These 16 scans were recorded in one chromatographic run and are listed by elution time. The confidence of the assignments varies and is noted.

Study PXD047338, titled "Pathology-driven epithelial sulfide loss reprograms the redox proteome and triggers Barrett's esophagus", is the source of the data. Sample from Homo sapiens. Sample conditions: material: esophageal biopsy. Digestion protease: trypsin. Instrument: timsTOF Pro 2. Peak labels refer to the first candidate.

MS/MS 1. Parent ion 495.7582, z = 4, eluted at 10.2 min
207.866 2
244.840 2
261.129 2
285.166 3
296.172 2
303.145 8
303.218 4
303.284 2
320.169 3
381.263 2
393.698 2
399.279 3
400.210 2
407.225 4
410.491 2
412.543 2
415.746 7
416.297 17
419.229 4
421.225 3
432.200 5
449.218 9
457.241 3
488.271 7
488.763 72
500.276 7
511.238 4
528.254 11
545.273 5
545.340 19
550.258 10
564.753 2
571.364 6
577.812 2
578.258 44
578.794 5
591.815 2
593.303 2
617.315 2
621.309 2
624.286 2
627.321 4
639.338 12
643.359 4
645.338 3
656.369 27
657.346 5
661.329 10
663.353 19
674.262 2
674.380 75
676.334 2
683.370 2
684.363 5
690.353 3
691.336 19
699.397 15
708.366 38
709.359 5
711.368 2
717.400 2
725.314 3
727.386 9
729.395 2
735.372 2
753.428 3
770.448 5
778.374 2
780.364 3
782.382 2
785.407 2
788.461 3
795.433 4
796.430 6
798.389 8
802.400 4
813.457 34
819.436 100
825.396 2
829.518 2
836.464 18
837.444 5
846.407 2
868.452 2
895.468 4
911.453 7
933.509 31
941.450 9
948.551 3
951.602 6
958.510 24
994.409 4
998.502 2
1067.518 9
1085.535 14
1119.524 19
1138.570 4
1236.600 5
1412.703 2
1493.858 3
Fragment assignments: y10 (1085.535) | b5 (528.254) | y6 (661.329) | y10-H2O (1067.518) | b7 (727.386) | y7 (798.389) | y11 2+ (578.794) | y12-NH3 (1236.600) | y11-H2O (1138.570) | y12 2+ (627.321) | b9 (895.468) | b6-NH3 2+ (320.169) | b2 (285.166) | y7-H2O (780.364) | y9 (998.502) | b12 2+ (591.815)
Possible sequences:
  RQEGGKAPASSLHTQEAGR [90%]
Modifications: none
Error: +5.2 ppm
Bonds covered: 8 of 18

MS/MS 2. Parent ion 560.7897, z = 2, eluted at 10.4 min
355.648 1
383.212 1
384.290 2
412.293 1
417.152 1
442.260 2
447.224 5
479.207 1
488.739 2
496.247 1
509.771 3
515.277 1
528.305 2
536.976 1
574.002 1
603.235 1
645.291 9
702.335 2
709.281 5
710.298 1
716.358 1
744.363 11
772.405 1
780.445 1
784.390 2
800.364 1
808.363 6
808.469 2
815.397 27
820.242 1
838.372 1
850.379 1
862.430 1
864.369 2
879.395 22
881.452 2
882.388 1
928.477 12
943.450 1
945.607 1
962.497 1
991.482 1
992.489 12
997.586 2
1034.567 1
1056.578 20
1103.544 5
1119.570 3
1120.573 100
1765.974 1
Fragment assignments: parent (1120.573) | y8-CH4SO (815.397) | y8 (879.395) | y9-CH4SO (928.477) | y9 (992.489) | b7-NH3 (744.363) | y6-CH4SO (645.291) | y7 (808.363) | y6 (709.281) | y4 (447.224) | b4 (412.293)
Possible sequences:
  KLAVM(+15.99)DSQGR [99%]
Modifications: oxidation on M5
Error: -5.2 ppm
Bonds covered: 5 of 9

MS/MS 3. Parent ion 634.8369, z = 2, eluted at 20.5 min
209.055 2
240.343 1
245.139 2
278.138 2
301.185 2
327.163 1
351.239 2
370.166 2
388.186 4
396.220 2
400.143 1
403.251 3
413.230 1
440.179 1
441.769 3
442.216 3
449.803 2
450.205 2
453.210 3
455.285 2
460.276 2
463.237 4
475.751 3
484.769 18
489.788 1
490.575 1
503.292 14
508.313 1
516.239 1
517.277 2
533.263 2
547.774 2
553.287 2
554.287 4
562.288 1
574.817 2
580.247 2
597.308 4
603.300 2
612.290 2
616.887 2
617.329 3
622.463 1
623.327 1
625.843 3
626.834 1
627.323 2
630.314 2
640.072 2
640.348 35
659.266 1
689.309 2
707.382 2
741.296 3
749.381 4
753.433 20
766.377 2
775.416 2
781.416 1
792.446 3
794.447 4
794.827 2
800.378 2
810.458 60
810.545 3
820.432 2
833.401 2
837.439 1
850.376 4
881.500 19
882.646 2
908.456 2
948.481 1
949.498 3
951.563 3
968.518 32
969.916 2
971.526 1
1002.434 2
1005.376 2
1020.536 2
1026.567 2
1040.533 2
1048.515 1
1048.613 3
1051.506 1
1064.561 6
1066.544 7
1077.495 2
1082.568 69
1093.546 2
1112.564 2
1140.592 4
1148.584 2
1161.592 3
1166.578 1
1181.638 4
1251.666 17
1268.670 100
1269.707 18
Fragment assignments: parent (1268.670) | y10 (1082.568) | y7 (810.458) | y5 (640.348) | y9 (968.518) | y6 (753.433) | y8 (881.500) | y9 2+ (484.769) | y4 (503.292) | y10-H2O (1064.561) | y11 (1181.638) | b4 (388.186) | y7-H2O (792.446) | parent-H2O 2+ (625.843) | b8 (766.377) | b7-NH3 (612.290) | b4-H2O (370.166) | b11 2+ (547.774) | b6 (516.239) | y5-NH3 (623.327) | b10-H2O (948.481)
Possible sequences:
  SVNSAGLHTVQR [99%]
Modifications: none
Error: -3.2 ppm
Bonds covered: 9 of 11

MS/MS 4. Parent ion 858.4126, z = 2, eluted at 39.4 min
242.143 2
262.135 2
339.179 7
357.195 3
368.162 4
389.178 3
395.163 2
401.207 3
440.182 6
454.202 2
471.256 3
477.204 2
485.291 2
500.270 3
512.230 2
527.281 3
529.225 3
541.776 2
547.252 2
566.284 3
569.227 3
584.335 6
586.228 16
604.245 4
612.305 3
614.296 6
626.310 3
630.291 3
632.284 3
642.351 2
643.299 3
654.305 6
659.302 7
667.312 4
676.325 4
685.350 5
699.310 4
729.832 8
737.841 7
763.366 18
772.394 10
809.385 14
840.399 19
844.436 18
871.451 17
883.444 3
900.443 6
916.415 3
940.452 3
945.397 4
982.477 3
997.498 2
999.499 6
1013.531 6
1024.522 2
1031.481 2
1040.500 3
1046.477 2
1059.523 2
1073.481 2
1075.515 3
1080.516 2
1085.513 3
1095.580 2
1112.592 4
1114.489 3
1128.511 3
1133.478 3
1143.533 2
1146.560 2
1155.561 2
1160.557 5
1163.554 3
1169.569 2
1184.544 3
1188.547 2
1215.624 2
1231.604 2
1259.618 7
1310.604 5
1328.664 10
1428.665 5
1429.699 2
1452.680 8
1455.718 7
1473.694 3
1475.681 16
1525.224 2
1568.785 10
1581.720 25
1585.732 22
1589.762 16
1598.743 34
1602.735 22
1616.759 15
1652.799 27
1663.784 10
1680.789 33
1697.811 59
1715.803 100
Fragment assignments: none made
Possible sequences: none found

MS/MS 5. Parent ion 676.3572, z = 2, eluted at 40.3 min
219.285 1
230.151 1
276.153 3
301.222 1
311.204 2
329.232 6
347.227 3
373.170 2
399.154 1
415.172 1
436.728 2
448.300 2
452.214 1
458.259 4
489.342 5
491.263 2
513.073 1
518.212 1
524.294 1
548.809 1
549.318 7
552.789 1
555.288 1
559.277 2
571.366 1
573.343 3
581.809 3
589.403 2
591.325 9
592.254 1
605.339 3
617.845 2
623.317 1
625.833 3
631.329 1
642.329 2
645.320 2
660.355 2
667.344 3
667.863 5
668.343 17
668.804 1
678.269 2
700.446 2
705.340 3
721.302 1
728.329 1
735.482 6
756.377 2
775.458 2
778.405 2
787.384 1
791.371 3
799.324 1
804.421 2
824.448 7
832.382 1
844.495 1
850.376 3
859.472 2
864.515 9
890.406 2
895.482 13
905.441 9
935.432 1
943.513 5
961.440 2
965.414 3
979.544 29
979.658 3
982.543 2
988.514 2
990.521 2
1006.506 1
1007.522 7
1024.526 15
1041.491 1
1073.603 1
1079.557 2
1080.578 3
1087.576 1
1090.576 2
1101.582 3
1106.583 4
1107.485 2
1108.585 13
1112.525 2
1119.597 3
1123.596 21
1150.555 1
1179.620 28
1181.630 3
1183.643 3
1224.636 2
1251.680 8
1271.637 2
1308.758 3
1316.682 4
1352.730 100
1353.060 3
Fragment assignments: none made
Possible sequences: no reliable match
Several fragments fit a peptide of similar m/z: TKVEAFQTTISK, 2+, precursor 676.87. Ions: b2 (230.151) | y3 (347.227) | b4 (458.259) | b7 (804.421) | y7 (824.448) | y8 (895.482) | y9 (1024.526) | b10 (1119.597) | y10 (1123.596)

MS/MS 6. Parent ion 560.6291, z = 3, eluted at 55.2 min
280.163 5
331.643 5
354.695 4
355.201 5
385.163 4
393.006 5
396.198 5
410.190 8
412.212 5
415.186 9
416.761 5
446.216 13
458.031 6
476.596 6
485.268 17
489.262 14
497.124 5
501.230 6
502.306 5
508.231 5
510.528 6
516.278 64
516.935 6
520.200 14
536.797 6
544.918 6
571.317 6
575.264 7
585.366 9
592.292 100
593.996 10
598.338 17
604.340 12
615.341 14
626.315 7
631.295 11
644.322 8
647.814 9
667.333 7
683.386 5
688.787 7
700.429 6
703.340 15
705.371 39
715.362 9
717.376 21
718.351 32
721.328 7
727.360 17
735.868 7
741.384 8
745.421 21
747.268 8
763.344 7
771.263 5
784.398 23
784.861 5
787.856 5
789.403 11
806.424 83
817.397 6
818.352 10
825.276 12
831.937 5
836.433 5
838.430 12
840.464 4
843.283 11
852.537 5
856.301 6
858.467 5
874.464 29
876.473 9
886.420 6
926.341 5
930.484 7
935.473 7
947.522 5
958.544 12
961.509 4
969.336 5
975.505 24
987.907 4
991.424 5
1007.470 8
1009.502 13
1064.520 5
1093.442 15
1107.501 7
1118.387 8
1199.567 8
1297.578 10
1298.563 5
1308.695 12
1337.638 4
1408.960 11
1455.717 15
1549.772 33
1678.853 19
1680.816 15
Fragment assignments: y5 (592.292) | y7 (806.424) | y6 (705.371) | y13-NH3 (1549.772) | y12-H2O 2+ (718.351) | b7 (874.464) | b8 (975.505) | b6 (745.421) | y12 2+ (727.360) | int LKQD (485.268) | int QDFE (520.200) | y7-NH3 (789.403) | y8 (935.473) | y5-NH3 (575.264) | a8 (947.522) | y9-H2O (1064.520)
Possible sequences:
  ILKQDFETLSQETK [90%]
Modifications: none
Error: -7.3 ppm
Bonds covered: 5 of 13

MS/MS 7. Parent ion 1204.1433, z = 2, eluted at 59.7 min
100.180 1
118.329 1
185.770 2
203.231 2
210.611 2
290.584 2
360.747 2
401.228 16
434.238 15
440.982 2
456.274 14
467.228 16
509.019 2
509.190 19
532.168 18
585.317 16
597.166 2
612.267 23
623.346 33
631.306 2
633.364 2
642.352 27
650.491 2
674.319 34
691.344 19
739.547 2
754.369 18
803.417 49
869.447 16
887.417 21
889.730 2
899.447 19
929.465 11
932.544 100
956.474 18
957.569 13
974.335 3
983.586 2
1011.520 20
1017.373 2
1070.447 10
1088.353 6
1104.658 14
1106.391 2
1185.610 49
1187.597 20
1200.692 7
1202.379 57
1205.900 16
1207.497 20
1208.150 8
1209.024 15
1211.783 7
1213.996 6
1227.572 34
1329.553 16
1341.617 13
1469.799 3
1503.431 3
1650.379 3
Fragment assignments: none made
Possible sequences: unknown

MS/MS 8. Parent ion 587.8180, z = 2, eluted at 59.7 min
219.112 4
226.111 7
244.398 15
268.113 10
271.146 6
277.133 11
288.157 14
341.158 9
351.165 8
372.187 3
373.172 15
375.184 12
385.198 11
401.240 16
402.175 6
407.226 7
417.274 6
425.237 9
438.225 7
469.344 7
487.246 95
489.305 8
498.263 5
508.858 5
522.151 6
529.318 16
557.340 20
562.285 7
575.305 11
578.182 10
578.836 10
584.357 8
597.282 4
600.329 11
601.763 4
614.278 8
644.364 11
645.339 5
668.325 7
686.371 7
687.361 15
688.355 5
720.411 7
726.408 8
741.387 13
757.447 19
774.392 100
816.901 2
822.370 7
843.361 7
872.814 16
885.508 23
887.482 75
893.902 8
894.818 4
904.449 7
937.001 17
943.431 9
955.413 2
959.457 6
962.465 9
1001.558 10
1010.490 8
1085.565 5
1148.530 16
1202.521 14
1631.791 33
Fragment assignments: none made
Possible sequences: not identified

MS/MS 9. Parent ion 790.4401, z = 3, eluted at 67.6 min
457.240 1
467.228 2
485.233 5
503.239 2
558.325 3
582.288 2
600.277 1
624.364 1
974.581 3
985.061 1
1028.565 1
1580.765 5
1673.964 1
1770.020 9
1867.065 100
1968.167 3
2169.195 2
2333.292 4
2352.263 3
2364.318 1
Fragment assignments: y19 (1867.065) | y18 (1770.020) | b5-H2O (485.233) | y9 (974.581) | b6-H2O (582.288) | b5 (503.239) | y22 (2169.195)
Possible sequences:
  SLNSTPPPPPAPAPAPPPALARPR [60%]
  anything else [40%]

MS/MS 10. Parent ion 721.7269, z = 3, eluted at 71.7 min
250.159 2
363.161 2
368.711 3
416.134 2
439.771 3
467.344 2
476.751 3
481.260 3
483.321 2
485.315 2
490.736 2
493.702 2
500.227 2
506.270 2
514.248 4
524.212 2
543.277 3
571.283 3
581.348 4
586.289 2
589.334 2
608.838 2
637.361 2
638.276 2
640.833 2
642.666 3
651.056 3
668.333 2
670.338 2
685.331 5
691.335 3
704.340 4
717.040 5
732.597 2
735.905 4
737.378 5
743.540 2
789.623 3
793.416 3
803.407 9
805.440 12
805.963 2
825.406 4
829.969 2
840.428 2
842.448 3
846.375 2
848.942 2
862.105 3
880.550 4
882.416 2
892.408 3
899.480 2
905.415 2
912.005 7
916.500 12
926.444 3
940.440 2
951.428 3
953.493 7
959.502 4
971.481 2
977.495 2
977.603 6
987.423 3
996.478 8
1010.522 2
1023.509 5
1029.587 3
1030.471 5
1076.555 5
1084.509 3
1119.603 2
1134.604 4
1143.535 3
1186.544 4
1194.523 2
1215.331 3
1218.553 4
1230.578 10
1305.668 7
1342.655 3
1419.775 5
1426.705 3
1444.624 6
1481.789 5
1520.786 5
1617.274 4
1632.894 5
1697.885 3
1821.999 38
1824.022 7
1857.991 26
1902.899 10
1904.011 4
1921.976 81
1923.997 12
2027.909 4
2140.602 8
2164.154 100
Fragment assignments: y17 (1921.976) | y17-CH4SO (1857.991) | y7 (805.440) | b9 (977.603) | y9 (1023.509) | y10 (1186.544) | y9-CH4SO (959.502) | y17-H2O (1904.011) | y12 (1342.655) | b8 2+ (439.771) | y15-NH3 2+ (840.428) | y15 2+ (848.942)
Possible sequences:
  LKPQLLQGVYAM(+15.99)GFNRPSK [90%]
Modifications: oxidation on M12
Error: -3.8 ppm
Bonds covered: 7 of 18

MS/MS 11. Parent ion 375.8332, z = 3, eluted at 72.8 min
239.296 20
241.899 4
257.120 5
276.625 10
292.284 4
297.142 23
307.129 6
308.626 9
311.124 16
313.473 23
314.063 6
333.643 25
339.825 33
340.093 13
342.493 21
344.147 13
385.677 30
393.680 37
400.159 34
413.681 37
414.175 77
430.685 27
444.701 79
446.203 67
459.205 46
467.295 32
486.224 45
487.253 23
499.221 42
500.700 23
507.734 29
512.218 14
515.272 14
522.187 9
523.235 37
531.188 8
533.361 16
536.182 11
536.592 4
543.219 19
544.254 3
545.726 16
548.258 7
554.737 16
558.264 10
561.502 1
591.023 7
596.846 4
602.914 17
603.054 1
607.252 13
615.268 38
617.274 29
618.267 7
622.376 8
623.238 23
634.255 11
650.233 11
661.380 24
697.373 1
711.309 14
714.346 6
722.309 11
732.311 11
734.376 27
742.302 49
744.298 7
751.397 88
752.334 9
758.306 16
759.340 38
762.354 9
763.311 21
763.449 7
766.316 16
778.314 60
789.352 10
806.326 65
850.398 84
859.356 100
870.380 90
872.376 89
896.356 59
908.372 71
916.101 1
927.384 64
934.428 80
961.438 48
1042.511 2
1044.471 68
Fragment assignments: none made
Possible sequences: unassigned

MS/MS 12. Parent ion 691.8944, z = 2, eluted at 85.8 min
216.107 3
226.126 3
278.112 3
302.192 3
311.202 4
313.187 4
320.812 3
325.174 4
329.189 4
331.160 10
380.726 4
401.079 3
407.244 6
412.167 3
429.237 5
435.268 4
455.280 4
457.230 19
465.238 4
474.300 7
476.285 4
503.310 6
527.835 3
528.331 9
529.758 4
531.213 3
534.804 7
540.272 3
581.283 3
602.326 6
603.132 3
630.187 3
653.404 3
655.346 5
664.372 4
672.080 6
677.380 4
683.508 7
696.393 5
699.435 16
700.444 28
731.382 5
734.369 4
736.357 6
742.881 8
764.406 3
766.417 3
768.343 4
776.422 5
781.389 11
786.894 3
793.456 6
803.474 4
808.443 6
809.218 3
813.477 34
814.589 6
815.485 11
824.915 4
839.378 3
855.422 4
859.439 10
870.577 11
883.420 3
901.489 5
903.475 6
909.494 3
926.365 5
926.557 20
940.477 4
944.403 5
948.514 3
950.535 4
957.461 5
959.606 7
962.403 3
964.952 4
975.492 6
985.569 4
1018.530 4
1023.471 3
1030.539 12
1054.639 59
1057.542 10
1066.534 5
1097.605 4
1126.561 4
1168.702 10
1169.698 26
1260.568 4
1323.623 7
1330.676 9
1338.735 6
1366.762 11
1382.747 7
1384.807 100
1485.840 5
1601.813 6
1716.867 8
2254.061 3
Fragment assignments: y8 (813.477) | y9 (926.557) | b4 (457.230) | y7 (699.435) | b7 (781.389) | y11 (1168.702) | y8 2+ (407.244) | y5 (503.310) | y9-NH3 2+ (455.280)
Possible sequences:
  DVIEINPVTGVVK [90%]
Modifications: none
Error: -5.4 ppm
Bonds covered: 6 of 12

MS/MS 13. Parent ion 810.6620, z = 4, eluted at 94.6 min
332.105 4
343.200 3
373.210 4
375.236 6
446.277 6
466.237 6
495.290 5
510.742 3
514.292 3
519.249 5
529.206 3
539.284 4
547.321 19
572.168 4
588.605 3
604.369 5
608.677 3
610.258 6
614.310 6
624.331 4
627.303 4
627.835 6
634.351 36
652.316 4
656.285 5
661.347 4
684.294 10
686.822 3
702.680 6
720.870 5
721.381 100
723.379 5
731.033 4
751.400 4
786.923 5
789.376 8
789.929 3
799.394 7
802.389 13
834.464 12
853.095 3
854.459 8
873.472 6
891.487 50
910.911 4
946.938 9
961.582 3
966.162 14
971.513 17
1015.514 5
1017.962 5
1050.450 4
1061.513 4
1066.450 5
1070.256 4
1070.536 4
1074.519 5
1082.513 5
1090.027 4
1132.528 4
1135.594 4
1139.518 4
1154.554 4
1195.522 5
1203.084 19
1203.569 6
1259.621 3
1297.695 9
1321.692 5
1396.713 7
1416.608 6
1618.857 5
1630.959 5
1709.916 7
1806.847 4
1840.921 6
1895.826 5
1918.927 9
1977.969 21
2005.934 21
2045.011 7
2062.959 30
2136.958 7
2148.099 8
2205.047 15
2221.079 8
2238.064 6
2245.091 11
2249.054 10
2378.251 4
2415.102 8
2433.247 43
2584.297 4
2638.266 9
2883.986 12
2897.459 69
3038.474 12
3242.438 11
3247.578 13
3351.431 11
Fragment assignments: none made
Possible sequences: not identified

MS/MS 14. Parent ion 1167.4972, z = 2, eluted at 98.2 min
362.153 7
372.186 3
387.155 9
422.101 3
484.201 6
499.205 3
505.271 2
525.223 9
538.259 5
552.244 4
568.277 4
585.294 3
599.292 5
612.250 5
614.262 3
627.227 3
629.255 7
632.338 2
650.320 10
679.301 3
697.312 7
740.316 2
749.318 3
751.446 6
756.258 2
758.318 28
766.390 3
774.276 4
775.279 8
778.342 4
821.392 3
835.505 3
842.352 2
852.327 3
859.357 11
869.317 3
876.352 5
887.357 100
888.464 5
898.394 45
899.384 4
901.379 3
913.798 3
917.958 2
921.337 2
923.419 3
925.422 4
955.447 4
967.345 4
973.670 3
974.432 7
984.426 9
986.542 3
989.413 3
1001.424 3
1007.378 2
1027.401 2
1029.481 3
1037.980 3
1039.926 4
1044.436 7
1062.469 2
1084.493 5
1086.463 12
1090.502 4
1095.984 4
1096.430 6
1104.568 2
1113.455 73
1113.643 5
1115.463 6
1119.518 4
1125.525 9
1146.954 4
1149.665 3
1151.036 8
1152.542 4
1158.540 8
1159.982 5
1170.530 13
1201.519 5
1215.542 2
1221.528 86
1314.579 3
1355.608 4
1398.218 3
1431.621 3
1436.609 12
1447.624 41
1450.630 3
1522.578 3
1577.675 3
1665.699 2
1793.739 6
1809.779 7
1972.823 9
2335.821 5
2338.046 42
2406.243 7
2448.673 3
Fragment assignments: b7 (887.357) | y10 (1221.528) | b9 (1113.455) | y7 (898.394) | y12 (1447.624) | b6 (758.318) | b12 (1436.609) | int PFEYI (650.320) | b16 (1972.823) | y4 (525.223) | b8 (984.426) | y3 (362.153) | b15 (1809.779) | b9-NH3 (1096.430) | int EQEP (484.201) | b5-H2O (612.250) | int PPEPF (568.277) | b6-H2O (740.316)
Possible sequences:
  IEEEEQEPEPPEPFEYIDD [90%]
Modifications: none
Error: +2.2 ppm
Bonds covered: 7 of 18

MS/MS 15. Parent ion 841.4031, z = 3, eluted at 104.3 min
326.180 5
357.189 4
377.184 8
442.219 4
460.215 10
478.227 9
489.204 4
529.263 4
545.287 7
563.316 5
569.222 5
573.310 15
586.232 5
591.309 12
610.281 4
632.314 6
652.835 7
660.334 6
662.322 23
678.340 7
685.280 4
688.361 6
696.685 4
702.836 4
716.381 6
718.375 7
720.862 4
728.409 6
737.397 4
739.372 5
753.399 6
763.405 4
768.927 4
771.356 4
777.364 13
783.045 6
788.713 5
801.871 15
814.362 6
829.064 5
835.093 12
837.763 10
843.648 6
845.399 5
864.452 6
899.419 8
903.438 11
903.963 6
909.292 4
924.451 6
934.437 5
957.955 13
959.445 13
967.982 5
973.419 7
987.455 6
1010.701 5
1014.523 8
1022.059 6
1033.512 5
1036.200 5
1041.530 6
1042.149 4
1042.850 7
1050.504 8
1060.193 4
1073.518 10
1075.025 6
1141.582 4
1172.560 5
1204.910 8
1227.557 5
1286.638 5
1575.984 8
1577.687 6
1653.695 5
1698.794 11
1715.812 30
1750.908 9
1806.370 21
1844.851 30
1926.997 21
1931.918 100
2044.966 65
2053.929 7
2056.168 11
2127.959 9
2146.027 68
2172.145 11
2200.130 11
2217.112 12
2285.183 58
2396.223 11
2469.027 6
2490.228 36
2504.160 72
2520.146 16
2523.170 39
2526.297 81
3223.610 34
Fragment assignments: none made
Possible sequences: no reliable match

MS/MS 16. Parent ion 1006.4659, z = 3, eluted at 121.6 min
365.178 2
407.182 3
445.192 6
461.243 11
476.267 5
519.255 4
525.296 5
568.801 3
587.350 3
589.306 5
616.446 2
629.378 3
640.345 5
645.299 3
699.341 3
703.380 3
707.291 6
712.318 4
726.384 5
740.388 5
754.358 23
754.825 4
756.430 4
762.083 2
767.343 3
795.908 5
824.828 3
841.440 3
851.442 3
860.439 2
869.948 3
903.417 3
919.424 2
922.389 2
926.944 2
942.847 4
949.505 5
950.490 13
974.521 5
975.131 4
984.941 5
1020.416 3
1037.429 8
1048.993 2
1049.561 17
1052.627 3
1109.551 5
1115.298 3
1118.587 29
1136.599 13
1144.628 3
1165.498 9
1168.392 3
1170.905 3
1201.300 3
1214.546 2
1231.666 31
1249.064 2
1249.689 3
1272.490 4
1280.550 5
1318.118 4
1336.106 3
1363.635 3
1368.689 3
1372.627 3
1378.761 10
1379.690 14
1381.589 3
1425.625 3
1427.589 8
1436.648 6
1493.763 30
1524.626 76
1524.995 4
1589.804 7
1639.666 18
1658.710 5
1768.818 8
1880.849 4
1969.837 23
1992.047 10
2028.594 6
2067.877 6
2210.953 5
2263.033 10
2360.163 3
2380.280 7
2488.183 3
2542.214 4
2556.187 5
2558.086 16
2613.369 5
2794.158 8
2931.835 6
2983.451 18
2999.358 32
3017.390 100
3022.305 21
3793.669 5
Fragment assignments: none made
Possible sequences: no reliable match